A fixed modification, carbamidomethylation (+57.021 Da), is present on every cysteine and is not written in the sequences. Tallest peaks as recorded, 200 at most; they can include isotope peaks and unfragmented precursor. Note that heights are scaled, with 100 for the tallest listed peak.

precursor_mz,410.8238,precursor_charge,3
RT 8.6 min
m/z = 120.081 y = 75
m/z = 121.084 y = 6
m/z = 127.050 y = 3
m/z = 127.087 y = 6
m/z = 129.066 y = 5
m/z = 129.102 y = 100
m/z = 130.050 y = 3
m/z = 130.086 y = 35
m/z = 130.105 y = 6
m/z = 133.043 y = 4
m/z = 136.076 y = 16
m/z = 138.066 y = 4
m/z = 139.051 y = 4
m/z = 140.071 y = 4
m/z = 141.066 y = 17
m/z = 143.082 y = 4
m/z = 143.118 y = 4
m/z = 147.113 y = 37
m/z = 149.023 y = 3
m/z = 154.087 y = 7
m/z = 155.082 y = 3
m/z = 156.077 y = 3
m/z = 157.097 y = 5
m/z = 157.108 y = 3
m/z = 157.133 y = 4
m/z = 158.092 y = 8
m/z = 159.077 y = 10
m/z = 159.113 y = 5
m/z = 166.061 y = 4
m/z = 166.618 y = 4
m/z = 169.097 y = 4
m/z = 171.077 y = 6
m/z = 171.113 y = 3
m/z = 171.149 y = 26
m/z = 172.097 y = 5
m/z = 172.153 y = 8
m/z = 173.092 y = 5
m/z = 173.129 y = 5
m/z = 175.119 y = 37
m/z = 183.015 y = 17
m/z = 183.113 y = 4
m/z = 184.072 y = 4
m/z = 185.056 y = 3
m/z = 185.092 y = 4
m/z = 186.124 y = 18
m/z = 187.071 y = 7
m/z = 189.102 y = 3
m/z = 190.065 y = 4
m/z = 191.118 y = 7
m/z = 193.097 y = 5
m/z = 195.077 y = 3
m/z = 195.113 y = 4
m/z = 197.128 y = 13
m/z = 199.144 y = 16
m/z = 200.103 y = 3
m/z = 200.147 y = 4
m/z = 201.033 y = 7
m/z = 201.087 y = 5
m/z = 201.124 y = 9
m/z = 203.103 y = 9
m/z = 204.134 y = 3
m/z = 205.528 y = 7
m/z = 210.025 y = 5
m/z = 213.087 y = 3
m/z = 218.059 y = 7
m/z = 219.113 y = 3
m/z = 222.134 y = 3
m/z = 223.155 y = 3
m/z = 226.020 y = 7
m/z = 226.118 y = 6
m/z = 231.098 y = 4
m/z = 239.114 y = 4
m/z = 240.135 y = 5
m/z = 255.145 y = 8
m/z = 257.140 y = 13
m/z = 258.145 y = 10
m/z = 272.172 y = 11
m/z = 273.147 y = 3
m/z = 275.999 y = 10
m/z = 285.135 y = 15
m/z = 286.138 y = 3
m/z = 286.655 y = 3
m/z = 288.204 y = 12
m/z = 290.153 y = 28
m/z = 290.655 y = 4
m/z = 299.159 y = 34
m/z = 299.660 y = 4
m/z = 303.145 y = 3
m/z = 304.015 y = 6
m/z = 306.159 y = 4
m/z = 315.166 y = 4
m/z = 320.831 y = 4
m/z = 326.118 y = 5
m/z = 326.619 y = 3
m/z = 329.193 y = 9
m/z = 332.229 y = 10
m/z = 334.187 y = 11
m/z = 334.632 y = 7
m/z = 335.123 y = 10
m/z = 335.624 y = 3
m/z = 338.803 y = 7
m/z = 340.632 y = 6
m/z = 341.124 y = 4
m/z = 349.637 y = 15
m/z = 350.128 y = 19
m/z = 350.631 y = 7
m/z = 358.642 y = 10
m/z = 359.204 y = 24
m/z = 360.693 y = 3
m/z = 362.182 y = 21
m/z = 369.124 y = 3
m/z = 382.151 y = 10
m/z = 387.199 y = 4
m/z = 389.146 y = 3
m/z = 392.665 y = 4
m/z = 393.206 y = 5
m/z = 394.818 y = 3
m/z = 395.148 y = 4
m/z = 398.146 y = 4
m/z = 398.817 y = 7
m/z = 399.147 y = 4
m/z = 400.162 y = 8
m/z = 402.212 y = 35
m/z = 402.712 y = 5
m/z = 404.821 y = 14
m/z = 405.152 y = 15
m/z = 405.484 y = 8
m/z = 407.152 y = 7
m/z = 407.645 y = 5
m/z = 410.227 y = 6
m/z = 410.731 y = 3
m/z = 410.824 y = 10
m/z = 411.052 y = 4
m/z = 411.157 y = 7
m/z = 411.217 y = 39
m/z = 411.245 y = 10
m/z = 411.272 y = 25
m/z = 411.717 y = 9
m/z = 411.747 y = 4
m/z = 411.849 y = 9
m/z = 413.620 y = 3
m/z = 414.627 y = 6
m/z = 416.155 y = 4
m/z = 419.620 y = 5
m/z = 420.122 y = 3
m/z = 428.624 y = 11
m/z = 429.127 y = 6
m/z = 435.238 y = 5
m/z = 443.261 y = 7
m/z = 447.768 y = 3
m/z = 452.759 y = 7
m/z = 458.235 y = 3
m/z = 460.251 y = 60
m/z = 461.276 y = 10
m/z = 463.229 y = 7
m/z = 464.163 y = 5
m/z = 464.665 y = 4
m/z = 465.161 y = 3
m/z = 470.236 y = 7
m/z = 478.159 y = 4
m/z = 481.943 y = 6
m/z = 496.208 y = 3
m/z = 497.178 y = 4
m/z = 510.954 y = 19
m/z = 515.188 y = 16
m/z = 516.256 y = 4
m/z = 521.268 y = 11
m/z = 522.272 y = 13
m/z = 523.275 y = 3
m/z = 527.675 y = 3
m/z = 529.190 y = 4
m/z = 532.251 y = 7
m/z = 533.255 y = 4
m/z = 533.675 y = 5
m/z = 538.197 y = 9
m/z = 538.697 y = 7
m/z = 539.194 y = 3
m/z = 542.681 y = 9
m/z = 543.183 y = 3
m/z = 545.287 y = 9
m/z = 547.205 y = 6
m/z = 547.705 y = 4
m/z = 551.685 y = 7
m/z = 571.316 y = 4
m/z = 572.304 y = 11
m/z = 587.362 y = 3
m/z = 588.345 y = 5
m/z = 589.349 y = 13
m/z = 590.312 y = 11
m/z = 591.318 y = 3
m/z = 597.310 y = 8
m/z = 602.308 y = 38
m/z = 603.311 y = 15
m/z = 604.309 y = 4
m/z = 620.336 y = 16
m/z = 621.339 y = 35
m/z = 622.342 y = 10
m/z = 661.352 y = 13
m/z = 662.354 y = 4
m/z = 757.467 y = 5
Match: HFDDSSEVEK, carrying a calcium ion in place of two protons (+37.947 Da) at an undetermined site - strong
Taxon: Homo sapiens
Peak annotations: 129.102 -> y1-H2O, 120.081 -> imm(F), 147.113 -> y1, 130.086 -> y1-NH3, 350.128 -> y6-NH3++, 515.188 -> b4, 405.152 -> p-NH3+++, 349.637 -> y6-H2O++, 285.135 -> b2, 404.821 -> p-H2O+++, 257.140 -> a2, 428.624 -> b7++, 410.824 -> p+++, 358.642 -> y6++, 258.145 -> y2-H2O, 382.151 -> b3-H2O, 538.197 -> y9-H2O++, 542.681 -> b9++, 405.484 -> p-NH3+++ isotope, 400.162 -> b3, 411.157 -> p+++ isotope, 407.152 -> y7-H2O++, 350.631 -> y6-NH3++ isotope, 538.697 -> y9-H2O++ isotope, 429.127 -> b7++ isotope, 547.205 -> y9++, 130.105 -> y1-H2O isotope, 121.084 -> imm(F) isotope, 419.620 -> b7-H2O++, 533.675 -> b9-H2O++, 407.645 -> y7-NH3++, 478.159 -> b8++, 416.155 -> y7++, 497.178 -> b4-H2O, 547.705 -> y9++ isotope, 465.161 -> y8-NH3++, 539.194 -> y9-H2O++ 2nd isotope, 543.183 -> b9++ isotope, 420.122 -> b7-H2O++ isotope, 286.138 -> b2 isotope

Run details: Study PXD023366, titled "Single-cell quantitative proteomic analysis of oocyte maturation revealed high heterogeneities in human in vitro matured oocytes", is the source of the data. Derived from Homo sapiens. Single-cell label-free proteomics compared human oocytes at the germinal vesicle (immature) stage with metaphase II oocytes matured in vitro or in vivo, to describe protein changes during maturation and heterogeneity of in vitro matured oocytes. Several oocytes were often taken from the same donor. Sample details: material: oocyte (single cell); time: metaphase II; treatment: in vivo maturation. Proteins were cut into peptides with trypsin. For these measurements the instrument was Q Exactive HF and fragmentation was done by HCD.